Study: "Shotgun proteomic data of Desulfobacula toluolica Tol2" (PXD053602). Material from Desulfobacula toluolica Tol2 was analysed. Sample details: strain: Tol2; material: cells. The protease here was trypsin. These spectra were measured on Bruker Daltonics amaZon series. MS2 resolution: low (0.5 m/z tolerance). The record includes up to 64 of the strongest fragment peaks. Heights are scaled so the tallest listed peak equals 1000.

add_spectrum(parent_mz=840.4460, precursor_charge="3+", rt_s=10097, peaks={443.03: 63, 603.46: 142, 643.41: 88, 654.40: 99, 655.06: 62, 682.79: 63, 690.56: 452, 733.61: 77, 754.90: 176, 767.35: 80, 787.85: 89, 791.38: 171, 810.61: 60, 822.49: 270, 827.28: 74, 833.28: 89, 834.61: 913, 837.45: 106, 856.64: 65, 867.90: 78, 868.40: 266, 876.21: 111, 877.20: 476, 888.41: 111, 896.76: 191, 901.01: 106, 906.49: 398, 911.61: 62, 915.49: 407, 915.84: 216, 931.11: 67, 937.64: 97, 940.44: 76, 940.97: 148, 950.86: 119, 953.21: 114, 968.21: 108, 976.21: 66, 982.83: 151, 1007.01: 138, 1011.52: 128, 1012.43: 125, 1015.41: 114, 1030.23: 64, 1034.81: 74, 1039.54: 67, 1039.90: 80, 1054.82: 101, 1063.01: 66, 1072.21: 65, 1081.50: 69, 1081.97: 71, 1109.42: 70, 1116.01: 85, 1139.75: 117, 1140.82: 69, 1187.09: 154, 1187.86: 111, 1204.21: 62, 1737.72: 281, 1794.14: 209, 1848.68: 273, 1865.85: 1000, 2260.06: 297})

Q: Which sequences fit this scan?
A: LGISALVLEDKPDDDTFSMIVIK
Posterior probability: 99%
Runners-up: none found

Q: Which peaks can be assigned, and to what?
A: y5 at 603.46; y6 +S at 690.56; y7 +F at 837.45; y13^2+ at 754.90; y15^2+ +ED at 877.20; y16 +L at 1865.85; y17^2+ +V at 982.83; y18^2+ +L at 1039.90; b7 at 654.40; b8 +L at 767.35; b9 +E at 896.76; b10 +D at 1011.52; b11 +K at 1139.75; b15^2+ at 791.38; b17^2+ +TF at 915.49; b20^2+ +SMI at 1081.50; b21 +V at 2260.06; b22^2+ +I at 1187.09; y15-18^2+ at 867.90; b16-18^2+ at 833.28; b17-18^2+ at 906.49; b19-18^2+ at 1015.41; b20-18^2+ at 1072.21; parent-18^3+ at 834.61; b11 isotope at 1140.82

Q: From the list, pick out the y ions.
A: y5, y6, y7, y13, y15, y16, y17 and y18.